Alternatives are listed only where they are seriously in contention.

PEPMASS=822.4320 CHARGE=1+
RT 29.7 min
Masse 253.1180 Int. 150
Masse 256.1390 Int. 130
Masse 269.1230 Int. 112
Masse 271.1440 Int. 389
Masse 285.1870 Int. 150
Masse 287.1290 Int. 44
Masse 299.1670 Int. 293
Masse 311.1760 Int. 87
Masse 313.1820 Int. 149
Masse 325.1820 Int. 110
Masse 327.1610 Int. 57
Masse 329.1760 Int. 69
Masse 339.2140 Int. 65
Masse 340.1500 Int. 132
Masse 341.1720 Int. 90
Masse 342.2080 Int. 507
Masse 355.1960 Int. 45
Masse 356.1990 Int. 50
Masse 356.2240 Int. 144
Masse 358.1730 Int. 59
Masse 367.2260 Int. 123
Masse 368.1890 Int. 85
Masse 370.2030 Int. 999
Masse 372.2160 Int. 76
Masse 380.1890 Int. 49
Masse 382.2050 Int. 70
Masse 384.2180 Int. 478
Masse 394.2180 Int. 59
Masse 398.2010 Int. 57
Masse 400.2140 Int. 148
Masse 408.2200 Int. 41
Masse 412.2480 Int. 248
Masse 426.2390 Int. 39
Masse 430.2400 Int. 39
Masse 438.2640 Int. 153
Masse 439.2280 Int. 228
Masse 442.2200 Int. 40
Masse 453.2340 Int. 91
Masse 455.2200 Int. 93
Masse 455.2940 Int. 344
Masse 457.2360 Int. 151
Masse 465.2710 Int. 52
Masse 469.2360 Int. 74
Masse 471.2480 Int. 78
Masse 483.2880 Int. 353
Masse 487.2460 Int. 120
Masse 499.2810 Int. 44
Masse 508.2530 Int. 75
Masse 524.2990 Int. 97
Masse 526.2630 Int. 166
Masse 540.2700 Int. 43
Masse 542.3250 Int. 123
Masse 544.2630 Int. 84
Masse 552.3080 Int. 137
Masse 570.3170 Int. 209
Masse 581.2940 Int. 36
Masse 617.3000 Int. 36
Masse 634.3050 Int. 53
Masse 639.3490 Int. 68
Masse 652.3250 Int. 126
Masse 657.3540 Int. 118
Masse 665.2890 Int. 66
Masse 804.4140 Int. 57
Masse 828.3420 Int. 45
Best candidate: AVAGAISSF
Conf.: near certain
Alternatives: none in contention
Mods: none
Chemical formula: C37H59N9O12
Calculated mass: 821.4283 Da
Precursor mass error: -4.4 ppm
Explained intensity: 47%
Backbone bonds with an ion: 7 of 8
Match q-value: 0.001
Protein: CD99 antigen (CD99, P14209)
Observed mass: 821.425 Da
Residues the ladder does not order: A1-V2
Labelled peaks: 253.12 [y2], 340.15 [y3], 453.23 [y4], 581.29 [y6], 652.33 [y7], 299.17 [b4], 370.20 [b5], 483.29 [b6], 570.32 [b7], 657.35 [b8], 634.31 [y7-H2O], 465.27 [b6-H2O], 552.31 [b7-H2O], 639.35 [b8-H2O], 342.21 [a5], 455.29 [a6], 542.33 [a7], 804.41 [precursor-H2O], 313.18 [internal AGAI], 329.18 [internal GAIS]

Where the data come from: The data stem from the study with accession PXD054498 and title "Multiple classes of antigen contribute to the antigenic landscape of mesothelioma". Organism(s): Homo sapiens. Sample conditions: material: pleural effusion cells; clinical group: epithelioid malignant pleural mesothelioma; extract: HLA class I peptides (W6/32 immunoprecipitation). Undigested sample; no protease applied. What were the spectra measured on? Bruker Daltonics timsTOF series.